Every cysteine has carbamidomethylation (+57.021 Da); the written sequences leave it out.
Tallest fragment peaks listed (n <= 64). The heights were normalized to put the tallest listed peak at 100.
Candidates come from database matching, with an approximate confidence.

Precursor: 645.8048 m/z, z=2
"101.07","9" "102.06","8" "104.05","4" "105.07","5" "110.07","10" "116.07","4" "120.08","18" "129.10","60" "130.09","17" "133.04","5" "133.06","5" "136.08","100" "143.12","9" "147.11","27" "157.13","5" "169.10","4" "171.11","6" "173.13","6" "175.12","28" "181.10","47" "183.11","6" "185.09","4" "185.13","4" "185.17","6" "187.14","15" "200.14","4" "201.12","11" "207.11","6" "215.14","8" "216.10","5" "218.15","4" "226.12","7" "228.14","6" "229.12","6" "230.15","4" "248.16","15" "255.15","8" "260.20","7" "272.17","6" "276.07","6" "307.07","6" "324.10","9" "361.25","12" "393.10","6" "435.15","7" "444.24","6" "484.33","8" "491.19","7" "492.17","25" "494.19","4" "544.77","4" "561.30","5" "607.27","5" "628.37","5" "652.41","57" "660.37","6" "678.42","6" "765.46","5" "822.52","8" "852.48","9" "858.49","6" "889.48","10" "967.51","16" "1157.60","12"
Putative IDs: {"YCDSSGFILTK": "secure, 99%"}
Modifications: only the fixed ones
Formula: C57H87N13O19S
Calculated mass: 1289.5962 Da
Precursor mass error: -0.9 ppm
From protein: NF-kappa-B-repressing factor (NKRF, O15226)
Neutral mass: 1289.595 Da
Interpreted peaks:
120.08	F immonium
129.10	y1-H2O
130.09	y1-NH3
133.04	C(cam) immonium
136.08	Y immonium
147.11	y1
230.15	y2-H2O
248.16	y2
324.10	b2
361.25	y3
678.42	y6
765.46	y7
852.48	y8
967.51	y9

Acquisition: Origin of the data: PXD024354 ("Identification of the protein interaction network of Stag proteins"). In terms of species, the sample is from Homo sapiens. The sample: strain: HCT116 RAD21-mAID-mClover OsTIR1; material: chromatin-bound protein immunoprecipitate. Digestion protease: trypsin. Instrument: Q Exactive. Peaks come from MaxQuant's processed lists, in which most multiply charged fragments are given as 1+.